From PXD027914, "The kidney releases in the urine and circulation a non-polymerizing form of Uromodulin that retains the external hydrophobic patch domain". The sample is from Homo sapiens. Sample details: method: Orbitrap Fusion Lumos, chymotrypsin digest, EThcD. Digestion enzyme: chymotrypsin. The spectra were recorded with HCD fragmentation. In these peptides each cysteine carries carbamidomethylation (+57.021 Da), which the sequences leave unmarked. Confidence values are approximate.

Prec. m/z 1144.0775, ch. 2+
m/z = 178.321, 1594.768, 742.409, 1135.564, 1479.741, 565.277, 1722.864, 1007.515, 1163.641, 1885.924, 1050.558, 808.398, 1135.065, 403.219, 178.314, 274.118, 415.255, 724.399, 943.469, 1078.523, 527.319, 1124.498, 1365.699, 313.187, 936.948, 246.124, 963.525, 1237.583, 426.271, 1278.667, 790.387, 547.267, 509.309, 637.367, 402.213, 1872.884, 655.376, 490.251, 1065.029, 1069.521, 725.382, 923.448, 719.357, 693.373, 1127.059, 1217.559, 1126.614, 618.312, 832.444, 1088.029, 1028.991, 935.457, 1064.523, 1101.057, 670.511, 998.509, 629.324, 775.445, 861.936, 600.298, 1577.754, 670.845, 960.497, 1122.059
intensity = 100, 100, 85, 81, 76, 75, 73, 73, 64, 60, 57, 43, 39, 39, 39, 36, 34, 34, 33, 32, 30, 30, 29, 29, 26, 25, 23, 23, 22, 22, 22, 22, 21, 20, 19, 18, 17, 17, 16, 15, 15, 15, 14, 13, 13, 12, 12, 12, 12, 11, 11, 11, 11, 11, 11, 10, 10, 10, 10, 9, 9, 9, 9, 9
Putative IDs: {"SWKYKN(+0.98)NSDISSTRGFPSVL": "almost certain"}
Modifications: deamidation on N6; Formula: C102H155N27O33; Calculated monoisotopic mass: 2286.1281 Da; Mass error: +5.4 ppm; Cleavages seen: 14 of 19; Protein's organism: Homo sapiens; Order not fixed by the main ion series: S1-W2, S12-T13, R14-F16, P17-S18
Assignments:
y4 415.255
y7 775.445
y9 963.525
y10 1050.558
y11 1163.641
y12 1278.667
y13 1365.699
y14 1479.741
y15 1594.768
y16 1722.864
y16²⁺ 861.936
y17 1885.924
y17²⁺ 943.469
y18²⁺ 1007.515
b2 274.118
b3 402.213
b4 565.277
b5 693.373
b6 808.398
b9 1124.498
b10 1237.583
b16 1872.884
b16²⁺ 936.948
b18²⁺ 1028.991
b19²⁺ 1078.523
y15-NH3 1577.754
y18-H2O²⁺ 998.509
b4-H2O 547.267
b6-H2O 790.387
b19-H2O²⁺ 1069.521
a2 246.124
parent-H2O²⁺ 1135.065
parent-NH3²⁺ 1135.564